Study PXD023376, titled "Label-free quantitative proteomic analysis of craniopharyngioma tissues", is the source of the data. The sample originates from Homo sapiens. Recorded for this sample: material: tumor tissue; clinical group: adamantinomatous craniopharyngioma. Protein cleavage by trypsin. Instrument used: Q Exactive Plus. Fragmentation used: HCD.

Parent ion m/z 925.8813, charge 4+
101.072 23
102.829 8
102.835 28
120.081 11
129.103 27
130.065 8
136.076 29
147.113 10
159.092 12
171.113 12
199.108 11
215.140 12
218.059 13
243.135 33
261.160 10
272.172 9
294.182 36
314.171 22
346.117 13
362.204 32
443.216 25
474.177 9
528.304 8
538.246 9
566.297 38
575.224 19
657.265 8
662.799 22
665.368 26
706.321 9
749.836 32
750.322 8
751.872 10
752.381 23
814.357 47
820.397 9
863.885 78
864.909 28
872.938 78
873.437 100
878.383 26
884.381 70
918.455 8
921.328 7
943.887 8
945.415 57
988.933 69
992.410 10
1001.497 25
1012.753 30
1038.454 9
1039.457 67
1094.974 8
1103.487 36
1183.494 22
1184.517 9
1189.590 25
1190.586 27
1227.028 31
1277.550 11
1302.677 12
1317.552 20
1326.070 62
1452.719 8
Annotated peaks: 863.885 [y14 2+], 884.381 [y22 3+], 988.933 [y16 2+], 1039.457 [y17 2+], 1326.070 [y22 2+], 945.415 [y15 2+], 814.357 [y13 2+], 1103.487 [y18 2+], 749.836 [y12 2+], 1227.028 [y20 2+], 136.076 [imm. Y], 101.072 [imm. Q], 662.799 [y10 2+], 1183.494 [y19 2+], 1317.552 [y22-NH3 2+], 575.224 [b5], 218.059 [b2], 346.117 [b3], 171.113 [int PT-CO], 159.092 [imm. W], 199.108 [int PT], 1277.550 [y21 2+], 474.177 [b4], 272.172 [y2], 820.397 [y6-H2O], 706.321 [y11 2+], 1094.974 [y18-NH3 2+], 921.328 [b7]
Hits:
1) GC(cam)QQTC(cam)WEPTSC(cam)QTSYVESSPC(cam)QTSC(cam)YRPR [99%]
Modifications: carbamidomethylation on C2, carbamidomethylation on C6, carbamidomethylation on C12, carbamidomethylation on C22 and carbamidomethylation on C26 | Calculated mass: 3699.4905 Da | Precursor error: +1.5 ppm | Explained intensity: 50% | Bond coverage: 19 of 29 | Source protein: Keratin-associated protein 13-1 (KRTAP13-1, Q8IUC0)